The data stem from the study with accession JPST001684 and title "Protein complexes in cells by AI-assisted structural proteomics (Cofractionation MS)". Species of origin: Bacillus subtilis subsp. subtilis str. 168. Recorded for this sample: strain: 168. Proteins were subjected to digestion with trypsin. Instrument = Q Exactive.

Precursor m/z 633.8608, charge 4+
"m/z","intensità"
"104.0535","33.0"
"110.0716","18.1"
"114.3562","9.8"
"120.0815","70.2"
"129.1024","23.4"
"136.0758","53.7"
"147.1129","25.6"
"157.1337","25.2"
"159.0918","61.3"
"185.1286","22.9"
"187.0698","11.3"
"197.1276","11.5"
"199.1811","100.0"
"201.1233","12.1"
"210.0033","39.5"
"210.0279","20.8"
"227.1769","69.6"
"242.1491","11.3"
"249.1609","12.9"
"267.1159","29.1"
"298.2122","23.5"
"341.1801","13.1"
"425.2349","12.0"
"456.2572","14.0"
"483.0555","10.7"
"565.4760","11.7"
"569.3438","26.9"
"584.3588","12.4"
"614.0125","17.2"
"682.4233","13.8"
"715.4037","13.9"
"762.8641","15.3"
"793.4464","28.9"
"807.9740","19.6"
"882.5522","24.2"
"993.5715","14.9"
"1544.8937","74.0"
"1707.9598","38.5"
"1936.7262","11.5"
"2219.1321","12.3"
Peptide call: IIALSANNPVVEGMIQSLLITHAK (very likely)
Modified residues: none
Molecular formula: C113H194N30O33S
Precursor error: -0.2 ppm
Explained intensity: 37%
From protein: Uncharacterized HTH-type transcriptional regulator YcbG (ycbG, P42239)
Protein positions: 156-179
Residues the ladder does not order: L4-V10, V11-Q16, S17-L18, T21-A23
Peak assignments: y1+ = 147.1129, y4+ = 456.2572, y5+ = 569.3438, y6+ = 682.4233, y8+ = 882.5522, b2+ = 227.1769, b3+ = 298.2122, b10+ = 993.5715, y1-H2O+ = 129.1024, y2-NH3+ = 201.1233, a2+ = 199.1811, Imm-M = 104.0535, Imm-H = 110.0716